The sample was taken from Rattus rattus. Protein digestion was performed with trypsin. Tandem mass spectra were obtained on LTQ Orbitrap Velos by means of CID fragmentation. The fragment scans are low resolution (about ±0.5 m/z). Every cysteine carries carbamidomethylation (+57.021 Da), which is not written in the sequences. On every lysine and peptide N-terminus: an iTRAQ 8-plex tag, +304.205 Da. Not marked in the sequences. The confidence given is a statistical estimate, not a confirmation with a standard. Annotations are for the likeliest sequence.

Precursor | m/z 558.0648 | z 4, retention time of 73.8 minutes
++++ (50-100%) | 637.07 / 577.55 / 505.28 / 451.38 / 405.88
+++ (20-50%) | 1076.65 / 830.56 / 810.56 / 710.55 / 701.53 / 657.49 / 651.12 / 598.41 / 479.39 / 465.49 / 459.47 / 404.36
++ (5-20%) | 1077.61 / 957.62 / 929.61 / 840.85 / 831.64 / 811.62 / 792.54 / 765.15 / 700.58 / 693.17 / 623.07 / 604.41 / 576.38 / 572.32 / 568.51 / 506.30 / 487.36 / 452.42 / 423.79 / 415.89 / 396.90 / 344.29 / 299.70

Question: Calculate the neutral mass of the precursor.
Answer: The expression (m/z − 1.00728) × 4 evaluates to 2228.230 Da.

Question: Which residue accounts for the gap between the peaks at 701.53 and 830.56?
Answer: Measured gap 129.03 versus residue mass 129.04: a match to glutamate (E).

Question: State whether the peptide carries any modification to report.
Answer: Yes. The peptide carries the following: oxidation on M7.

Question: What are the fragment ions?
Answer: y2++ (299.70); b1 (404.36); y4++ (405.88); b5++ (415.89); y1 (451.38); y1 isotope (452.42); b6++ (465.49); y5++ (479.39); b2-H2O (487.36); b2 (505.28); b2 isotope (506.30); y7-H2O++ (568.51); y7++ (577.55); y2 (598.41); b9++ (637.07); y8++ (651.12); y9++ (700.58); b4 (701.53); b10++ (710.55); y10++ (765.15); y4-H2O (792.54); y4 (810.56); y4 isotope (811.62); b5 (830.56); b5 isotope (831.64); b6 (929.61); y5 (957.62); b7 (1076.65); b7 isotope (1077.61)

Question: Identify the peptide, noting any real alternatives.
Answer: VTPVEVM(ox)PVFPDFK
P(correct): 99%

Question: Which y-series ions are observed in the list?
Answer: y1, y2, y4, y5, y7, y8, y9 and y10.

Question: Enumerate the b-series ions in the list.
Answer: b1, b2, b4, b5, b6, b7, b9 and b10.

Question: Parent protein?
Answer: RNA polymerase II-associated factor 1 homolog (Paf1, Q4V886, Rattus norvegicus), residues 199 to 212.

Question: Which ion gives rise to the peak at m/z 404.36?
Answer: m/z 404.36 is assigned as b1, that is, the first residue (V), charge 1+.